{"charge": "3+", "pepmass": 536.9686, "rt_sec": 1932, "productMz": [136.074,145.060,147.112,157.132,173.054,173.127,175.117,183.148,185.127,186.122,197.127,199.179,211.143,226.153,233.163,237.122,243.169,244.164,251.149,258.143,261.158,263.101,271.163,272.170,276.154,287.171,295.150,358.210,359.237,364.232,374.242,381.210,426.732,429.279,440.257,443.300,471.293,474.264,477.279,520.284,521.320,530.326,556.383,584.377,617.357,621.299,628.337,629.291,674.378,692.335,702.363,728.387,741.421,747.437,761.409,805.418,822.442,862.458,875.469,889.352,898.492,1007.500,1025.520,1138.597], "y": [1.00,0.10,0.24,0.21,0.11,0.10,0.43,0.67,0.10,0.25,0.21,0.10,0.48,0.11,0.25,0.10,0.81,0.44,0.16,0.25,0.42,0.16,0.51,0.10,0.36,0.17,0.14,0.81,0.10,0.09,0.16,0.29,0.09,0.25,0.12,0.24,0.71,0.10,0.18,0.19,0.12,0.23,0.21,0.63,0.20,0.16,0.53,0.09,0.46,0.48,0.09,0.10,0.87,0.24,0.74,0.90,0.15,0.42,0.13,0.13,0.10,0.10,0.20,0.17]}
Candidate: PLFILYTSGSTGKPK
Probability: 0.99
Modifications: none | Calculated mass: 1607.8923 Da | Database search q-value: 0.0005 | Observed mass: 1607.884 Da | Peptide ends: one end was not made by the enzyme | Order taken from the database: P1-L2, G12-K13
Peak labels:
imm(Y): 136.074
int. SG: 145.060
y1: 147.112
a2: 183.148
int. GK: 186.122
b2: 211.143
y2-H2O: 226.153
int. LF-CO: 233.163
y2: 244.164
int. LF: 261.158
int. TGK: 287.171
b3: 358.210
int. LFI: 374.242
y8 2+: 381.210
y4: 429.279
a4: 443.300
b4: 471.293
y5: 530.326
a5: 556.383
b5: 584.377
y6: 617.357
y7: 674.378
b6: 747.437
y8: 761.409
y9: 862.458
y10-H2O: 1007.500
y10: 1025.520
y11: 1138.597

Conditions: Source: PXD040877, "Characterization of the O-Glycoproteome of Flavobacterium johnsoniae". The specimen is from Flavobacterium johnsoniae UW101. Sample details: strain: UW101; material: soluble fraction; extract: SDS-PAGE gel bands, trypsin digest. Proteolytic enzyme: trypsin. MS used: Orbitrap Fusion Lumos.